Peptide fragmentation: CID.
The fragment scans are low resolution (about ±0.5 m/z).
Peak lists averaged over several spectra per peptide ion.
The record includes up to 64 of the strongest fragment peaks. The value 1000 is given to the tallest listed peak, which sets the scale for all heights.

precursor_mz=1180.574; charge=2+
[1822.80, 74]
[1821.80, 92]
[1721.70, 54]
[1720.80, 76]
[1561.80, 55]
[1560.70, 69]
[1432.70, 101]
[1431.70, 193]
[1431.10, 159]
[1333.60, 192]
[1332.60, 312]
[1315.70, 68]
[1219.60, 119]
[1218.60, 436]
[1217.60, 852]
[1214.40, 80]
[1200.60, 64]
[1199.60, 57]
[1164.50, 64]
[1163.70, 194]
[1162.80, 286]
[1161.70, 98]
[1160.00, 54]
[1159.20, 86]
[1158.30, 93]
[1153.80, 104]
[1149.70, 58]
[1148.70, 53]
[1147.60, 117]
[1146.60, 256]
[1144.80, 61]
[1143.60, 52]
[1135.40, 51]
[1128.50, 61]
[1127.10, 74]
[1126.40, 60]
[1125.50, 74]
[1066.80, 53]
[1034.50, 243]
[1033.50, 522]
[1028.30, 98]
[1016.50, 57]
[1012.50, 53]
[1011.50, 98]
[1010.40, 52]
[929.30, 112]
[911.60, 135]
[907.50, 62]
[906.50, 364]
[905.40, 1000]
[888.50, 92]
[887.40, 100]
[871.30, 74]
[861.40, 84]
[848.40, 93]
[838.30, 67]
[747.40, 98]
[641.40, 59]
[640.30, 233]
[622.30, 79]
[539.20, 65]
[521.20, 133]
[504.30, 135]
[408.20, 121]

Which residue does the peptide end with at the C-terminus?
Arginine, i.e. R.

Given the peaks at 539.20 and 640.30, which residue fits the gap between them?
The difference is 101.10, which corresponds to threonine (T), residue mass 101.05.

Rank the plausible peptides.
Q[Gln->pyro-Glu]VQSLTC[Carbamidomethyl]EVDALKGTNESLER, 0.99

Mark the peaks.
b_4-H2O+ = 408.20; y_4+ = 504.30; b_5-H2O+ = 521.20; b_5+ = 539.20; b_6-H2O+ = 622.30; b_6+ = 640.30; b_6+ isotope = 641.40; y_6+ = 747.40; y_7+ = 848.40; y_15++ = 861.40; y_8-H2O+ = 887.40; y_8+ = 905.40; y_8+ isotope = 906.50; y_16++ = 911.60; b_8+ = 929.30; b_9-H2O+ = 1010.40; b_9-NH3+ or y_18++ = 1011.50; y_9-NH3+ = 1016.50; b_9+ = 1028.30; y_9+ = 1033.50; y_9+ isotope = 1034.50; b_10-H2O+ = 1125.50; y_10-H2O+ = 1128.50; b_10+ = 1143.60; y_10+ = 1146.60; y_10+ isotope = 1147.60; y_11-H2O+ = 1199.60; y_11-NH3+ = 1200.60; b_11+ = 1214.40; y_11+ = 1217.60; y_11+ isotope = 1218.60; y_12-NH3+ = 1315.70; y_12+ = 1332.60; y_12+ isotope = 1333.60; y_13+ = 1431.70; y_13+ isotope = 1432.70; y_14+ = 1560.70; y_14+ isotope = 1561.80; y_15+ = 1720.80; y_15+ isotope = 1721.70; y_16+ = 1821.80; y_16+ isotope = 1822.80

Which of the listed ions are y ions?
y4, y6, y7, y8, y9, y10, y11, y12, y13, y14, y15 and y16.

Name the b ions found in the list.
b5, b6, b8, b9, b10 and b11.